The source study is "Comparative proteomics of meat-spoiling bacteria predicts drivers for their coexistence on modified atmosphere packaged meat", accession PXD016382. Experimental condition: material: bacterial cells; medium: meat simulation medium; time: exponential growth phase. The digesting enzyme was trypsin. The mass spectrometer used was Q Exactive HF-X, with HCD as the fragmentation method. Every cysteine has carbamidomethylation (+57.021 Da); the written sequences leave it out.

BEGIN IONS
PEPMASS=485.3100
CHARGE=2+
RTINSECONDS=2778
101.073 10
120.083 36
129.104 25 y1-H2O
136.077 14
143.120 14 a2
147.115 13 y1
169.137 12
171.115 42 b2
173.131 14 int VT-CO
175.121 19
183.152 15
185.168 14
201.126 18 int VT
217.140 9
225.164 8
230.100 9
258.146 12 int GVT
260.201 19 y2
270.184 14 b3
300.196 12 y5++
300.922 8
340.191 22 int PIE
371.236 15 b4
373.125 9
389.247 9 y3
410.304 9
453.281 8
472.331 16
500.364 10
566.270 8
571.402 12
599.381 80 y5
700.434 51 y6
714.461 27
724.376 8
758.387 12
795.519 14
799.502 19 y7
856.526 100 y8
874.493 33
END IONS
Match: IGVTPIEIK, near certain, 99%
Modifications: none; Elemental formula: C45H80N10O13; Share of listed intensity explained: 60%; Stretches of unproven order: P5-I6